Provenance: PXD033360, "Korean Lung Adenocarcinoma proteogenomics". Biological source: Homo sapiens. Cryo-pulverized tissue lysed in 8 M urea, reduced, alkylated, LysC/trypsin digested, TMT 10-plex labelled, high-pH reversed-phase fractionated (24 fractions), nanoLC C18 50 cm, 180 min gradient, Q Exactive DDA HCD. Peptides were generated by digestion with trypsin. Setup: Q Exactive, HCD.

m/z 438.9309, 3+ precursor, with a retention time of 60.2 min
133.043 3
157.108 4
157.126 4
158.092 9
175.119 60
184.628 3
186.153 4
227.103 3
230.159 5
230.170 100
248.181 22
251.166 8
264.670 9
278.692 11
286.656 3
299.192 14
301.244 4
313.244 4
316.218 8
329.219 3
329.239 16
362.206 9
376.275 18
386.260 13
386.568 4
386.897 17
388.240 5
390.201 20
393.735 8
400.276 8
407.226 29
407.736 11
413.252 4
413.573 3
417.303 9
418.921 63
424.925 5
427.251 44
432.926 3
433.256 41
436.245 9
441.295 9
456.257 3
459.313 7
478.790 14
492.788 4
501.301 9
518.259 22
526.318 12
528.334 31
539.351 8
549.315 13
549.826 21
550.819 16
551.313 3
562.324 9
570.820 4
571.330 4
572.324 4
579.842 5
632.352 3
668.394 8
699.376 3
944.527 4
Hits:
1) (+229.16)-VAREEGLRR (confidence 99%)
PTMs: a TMT 6/10/11-plex tag on the N-terminus
Molecular formula: C52[13C]4H100N19[15N]O16
Theoretical neutral mass: 1313.7731 Da
Cleavages seen: 7 of 8
From protein: Mitochondrial dicarboxylate carrier (SLC25A10, Q9UBX3)
Residues: 151-159
Observed mass: 1313.771 Da
Fragment matches: 157.108 y1-H2O, 158.092 y1-NH3, 175.119 y1, 230.170 intact tag, 251.166 y4^2+, 278.692 b3^2+, 301.244 a1, 329.239 b1, 400.276 b2, 407.736 b5^2+, 432.926 precursor-H2O^3+, 433.256 precursor-NH3^3+, 436.245 b6^2+, 456.257 int EGLR, 492.788 b7^2+, 539.351 b3-NH3, 562.324 b8-NH3^2+, 668.394 b4-NH3